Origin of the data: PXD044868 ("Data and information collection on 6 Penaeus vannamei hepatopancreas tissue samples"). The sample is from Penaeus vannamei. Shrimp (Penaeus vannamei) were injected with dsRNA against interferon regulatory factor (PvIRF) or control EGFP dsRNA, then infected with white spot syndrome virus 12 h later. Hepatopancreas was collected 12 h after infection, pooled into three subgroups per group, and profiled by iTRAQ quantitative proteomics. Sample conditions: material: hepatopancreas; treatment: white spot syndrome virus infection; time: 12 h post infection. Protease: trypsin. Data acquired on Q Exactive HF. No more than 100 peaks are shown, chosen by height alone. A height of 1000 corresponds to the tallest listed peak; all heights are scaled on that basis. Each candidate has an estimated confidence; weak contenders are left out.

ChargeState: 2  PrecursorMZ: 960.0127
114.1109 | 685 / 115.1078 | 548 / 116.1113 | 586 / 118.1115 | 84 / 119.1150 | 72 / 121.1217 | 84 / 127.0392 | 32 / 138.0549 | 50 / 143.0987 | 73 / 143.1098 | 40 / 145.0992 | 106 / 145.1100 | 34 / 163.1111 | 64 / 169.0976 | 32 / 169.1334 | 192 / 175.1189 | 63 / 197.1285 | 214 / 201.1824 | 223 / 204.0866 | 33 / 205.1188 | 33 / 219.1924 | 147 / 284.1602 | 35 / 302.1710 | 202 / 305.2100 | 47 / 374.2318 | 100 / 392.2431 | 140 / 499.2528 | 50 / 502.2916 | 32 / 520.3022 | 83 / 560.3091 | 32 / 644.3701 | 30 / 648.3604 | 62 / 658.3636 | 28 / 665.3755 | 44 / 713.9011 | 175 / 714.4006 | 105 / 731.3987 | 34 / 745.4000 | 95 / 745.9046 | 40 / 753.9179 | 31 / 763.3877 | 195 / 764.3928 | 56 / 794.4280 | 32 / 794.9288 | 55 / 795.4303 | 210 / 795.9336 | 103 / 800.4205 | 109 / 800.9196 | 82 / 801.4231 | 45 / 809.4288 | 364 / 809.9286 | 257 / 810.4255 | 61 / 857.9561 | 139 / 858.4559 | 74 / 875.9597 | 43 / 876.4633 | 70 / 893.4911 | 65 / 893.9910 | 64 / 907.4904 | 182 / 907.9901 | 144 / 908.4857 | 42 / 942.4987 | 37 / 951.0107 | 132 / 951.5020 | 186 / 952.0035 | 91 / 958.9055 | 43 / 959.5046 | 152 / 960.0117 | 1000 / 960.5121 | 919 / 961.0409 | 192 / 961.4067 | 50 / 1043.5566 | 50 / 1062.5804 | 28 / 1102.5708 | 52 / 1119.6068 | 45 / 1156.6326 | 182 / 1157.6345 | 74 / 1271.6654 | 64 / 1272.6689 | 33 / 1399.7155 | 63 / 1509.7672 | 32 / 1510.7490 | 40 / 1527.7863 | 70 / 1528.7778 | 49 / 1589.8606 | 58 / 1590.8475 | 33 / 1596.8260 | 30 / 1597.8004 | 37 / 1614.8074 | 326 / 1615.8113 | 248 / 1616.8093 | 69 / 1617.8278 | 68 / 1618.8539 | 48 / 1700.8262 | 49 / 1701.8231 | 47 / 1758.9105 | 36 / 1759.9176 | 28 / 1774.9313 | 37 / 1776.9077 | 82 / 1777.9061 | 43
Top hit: (itraq8)-SQQDLSRPVSSQPVS - 99%
Elemental formula: C73[13C]7H135N24[15N]O29
Theoretical neutral mass: 1918.0063 Da
Mass error: +2.4 ppm
Bond coverage: 11 of 14
Organism: Penaeus vannamei
Measured neutral mass: 1918.011 Da
Cleavage: one end was not made by the enzyme
Order not fixed by the main ion series: S6-R7, P8-V9
Ion assignments: 960.0117 prec^2, 960.5121 prec^2+i, 114.1109 reporter, 116.1113 reporter, 115.1078 reporter, 809.4288 b12^2, 809.9286 b12^2+i, 197.1285 internal PV, 302.1710 y3, 763.3877 b4, 169.1334 internal PV-CO, 951.5020 prec-NH3^2, 907.4904 b14^2, 1156.6326 y11, 907.9901 b14^2+i, 392.2431 b1, 857.9561 b13^2, 951.0107 prec-H2O^2, 800.4205 y8, 745.4000 b11^2, 952.0035 prec-NH3^2+i, 118.1115 reporter, 121.1217 reporter, 520.3022 b2, 858.4559 b13^2+i, 1157.6345 y11+i, 119.1150 reporter, 876.4633 b5, 1527.7863 y14, 1271.6654 y12, 1399.7155 y13, 648.3604 b3, 810.4255 b12^2+2i, 764.3928 b4+i, 1102.5708 b7-NH3, 1043.5566 y10, 499.2528 y5-H2O, 1528.7778 y14+i, 305.2100 intact tag, 1119.6068 b7, 801.4231 y8+i, 908.4857 b14^2+2i, 745.9046 b11^2+i, 1510.7490 y14-NH3, 284.1602 y3-H2O, 1272.6689 y12+i, 205.1188 y2, 502.2916 b2-H2O, 560.3091 b7^2, 1509.7672 y14-H2O, 658.3636 b9^2